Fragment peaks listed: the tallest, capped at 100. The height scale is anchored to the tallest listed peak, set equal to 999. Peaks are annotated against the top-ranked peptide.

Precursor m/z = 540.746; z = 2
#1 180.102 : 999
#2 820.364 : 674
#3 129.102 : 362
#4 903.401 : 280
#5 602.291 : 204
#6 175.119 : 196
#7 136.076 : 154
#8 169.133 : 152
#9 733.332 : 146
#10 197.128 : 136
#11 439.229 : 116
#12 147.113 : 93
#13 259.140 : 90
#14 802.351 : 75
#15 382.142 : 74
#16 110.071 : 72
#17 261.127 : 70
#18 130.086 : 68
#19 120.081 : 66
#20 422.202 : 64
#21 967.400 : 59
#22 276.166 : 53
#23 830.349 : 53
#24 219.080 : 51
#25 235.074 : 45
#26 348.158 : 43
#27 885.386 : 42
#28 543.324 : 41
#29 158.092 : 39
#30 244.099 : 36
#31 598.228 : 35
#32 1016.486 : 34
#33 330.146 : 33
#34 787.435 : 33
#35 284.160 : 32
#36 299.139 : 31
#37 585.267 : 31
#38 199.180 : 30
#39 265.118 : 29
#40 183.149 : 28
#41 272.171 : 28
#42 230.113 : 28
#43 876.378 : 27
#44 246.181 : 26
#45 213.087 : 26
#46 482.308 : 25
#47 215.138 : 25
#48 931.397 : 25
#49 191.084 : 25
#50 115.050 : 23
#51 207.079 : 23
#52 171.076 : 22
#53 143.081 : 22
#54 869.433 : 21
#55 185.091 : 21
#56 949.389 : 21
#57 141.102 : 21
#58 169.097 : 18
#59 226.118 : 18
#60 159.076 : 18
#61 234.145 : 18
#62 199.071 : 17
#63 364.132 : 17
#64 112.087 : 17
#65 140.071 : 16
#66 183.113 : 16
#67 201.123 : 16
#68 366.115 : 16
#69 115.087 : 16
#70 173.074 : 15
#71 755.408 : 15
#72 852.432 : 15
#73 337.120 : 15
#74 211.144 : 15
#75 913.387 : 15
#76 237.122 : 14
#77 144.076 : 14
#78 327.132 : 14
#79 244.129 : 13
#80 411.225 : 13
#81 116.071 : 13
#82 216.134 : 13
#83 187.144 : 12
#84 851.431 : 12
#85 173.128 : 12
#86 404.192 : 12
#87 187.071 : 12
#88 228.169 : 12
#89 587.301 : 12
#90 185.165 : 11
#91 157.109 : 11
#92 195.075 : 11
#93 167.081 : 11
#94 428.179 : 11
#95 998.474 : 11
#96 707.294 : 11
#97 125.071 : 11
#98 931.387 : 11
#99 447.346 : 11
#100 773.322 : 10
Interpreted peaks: immonium R-NH3 at 112.087; immonium Y at 136.076; y1-H2O+ at 157.109; y1-NH3+ at 158.092; y1+ at 175.119; b2-CH4SO+ at 197.128; y2-NH3+ at 259.140; b2+ at 261.127; y2+ at 276.166; b3-CH4SO+ at 284.160; b3-H2O+ at 330.146; b3+ at 348.158; internal-SMY-H2O at 364.132; internal-M[Oxidation]SM at 366.115; internal-SMY at 382.142; y3-NH3+ at 422.202; internal-YYT at 428.179; y3+ at 439.229; y4-NH3+ at 585.267; y4+ at 602.291; y5+ at 733.332; y6-H2O+ at 802.351; y6+ at 820.364; y7-CH4SO+ at 903.401; y7-H2O+ at 949.389; y7+ at 967.400
Ranked matches:
#1 IM[Oxidation]SMYYTR (very high)
Molecular formula: C47H73N11O14S2
Calculated monoisotopic mass: 1079.4780 Da
Share of listed intensity explained: 45%
Cleavages seen: 7 of 7
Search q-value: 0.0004
Precursor neutral mass: 1079.477 Da
Order not shown by the fragments: none

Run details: The study covers Spodoptera frugiperda and Trichoplusia ni. Sample conditions: strain: Sf21; material: cells; extract: tryptic peptides, high pH reversed-phase prefractionated; method: MaxQuant Andromeda peak list, HCD FTMS. The peptides result from digestion with trypsin. The software merged each recognised isotope cluster into one peak at charge 1.